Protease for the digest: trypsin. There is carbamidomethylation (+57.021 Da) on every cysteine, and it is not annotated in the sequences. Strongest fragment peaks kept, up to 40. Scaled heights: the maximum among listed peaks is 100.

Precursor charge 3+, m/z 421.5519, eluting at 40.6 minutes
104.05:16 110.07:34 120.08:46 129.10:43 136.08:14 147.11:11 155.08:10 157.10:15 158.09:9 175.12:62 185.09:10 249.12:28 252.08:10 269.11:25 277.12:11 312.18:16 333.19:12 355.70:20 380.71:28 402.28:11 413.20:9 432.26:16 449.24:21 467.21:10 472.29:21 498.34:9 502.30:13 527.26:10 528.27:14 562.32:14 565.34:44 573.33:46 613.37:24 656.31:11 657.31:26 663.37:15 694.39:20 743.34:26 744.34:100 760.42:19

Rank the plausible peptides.
QAMATPTLHHR
P(correct): 99%

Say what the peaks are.
104.05 -> immonium M; 110.07 -> immonium H; 158.09 -> y1-NH3; 175.12 -> y1; 312.18 -> y2; 380.71 -> y6²⁺; 449.24 -> y3; 562.32 -> y4; 663.37 -> y5; 760.42 -> y6

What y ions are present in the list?
y1, y2, y3, y4, y5 and y6.